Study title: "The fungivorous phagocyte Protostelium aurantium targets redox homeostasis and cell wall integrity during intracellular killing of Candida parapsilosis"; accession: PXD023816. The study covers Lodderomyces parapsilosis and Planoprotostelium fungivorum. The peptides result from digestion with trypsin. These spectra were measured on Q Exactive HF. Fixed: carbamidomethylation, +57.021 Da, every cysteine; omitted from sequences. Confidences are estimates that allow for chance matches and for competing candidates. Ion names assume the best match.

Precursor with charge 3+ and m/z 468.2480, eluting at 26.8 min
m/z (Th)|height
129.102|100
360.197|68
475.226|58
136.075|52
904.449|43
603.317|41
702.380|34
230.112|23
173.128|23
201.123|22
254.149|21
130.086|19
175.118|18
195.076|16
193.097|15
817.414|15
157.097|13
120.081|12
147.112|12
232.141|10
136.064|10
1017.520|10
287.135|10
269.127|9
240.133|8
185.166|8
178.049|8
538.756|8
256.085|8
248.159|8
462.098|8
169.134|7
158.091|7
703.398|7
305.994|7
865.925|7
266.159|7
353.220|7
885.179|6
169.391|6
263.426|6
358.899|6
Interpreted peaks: y1 +R 175.118; y2 +G 232.141; y3 +Q 360.197; y4 +D 475.226; y5 +K 603.317; y6 +V 702.380; y7 +D 817.414; y8 +S 904.449; y9 +I 1017.520; b2 +TQ 230.112; b3 +G 287.135; y1-NH3 158.091; b3-H2O 269.127; internal GV-CO 129.102; internal GV 157.097; internal IS-CO 173.128; internal IS 201.123
Possible sequences:
  TQGVISDVKDQGR (0.99)
Share of listed intensity explained: 64% | Backbone bonds with an ion: 11 of 12 | Source protein: Uncharacterized protein (PROFUN_02100, A0A2P6NZ40) | Observed mass: 1401.722 Da